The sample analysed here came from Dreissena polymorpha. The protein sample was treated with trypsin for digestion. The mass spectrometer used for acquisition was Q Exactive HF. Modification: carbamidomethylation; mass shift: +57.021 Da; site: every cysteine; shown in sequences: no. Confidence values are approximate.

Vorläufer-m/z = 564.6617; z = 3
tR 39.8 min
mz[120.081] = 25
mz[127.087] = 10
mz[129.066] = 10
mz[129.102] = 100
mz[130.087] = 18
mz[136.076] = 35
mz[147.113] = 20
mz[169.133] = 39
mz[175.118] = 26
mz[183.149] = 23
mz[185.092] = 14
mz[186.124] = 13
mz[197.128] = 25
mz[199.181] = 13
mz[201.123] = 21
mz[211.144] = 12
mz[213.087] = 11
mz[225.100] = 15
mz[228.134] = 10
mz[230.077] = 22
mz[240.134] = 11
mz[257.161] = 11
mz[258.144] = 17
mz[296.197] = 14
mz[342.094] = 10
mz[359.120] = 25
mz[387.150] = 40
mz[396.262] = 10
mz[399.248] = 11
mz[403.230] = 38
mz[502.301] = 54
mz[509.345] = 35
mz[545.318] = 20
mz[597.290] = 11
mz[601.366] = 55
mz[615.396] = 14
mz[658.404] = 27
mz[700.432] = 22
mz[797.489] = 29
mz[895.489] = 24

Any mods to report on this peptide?
The answer is no.

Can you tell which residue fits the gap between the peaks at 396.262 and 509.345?
Between the peaks lies a gap of 113.083, matching leucine or isoleucine (L/I), for which the residue mass is 113.084.

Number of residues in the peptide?
17 residues in total.

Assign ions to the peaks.
147.113 (y1), 403.230 (y4), 502.301 (y5), 601.366 (y6), 700.432 (y7), 797.489 (y8), 399.248 (y8 2+), 396.262 (b4), 509.345 (b5), 895.489 (b9), 129.102 (y1-H2O), 130.087 (y1-NH3), 257.161 (y2-H2O), 258.144 (y2-NH3), 228.134 (int(VGA)), 296.197 (int(PVV)), 387.150 (int(PSSD)), 597.290 (int(PIPSSD))

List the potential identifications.
LGKPIPSSDPVVVGAQK
Probability correct: 99%

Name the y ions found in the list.
y1, y4, y5, y6, y7 and y8.

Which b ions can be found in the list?
b4, b5 and b9.

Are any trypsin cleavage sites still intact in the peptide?
No site was missed.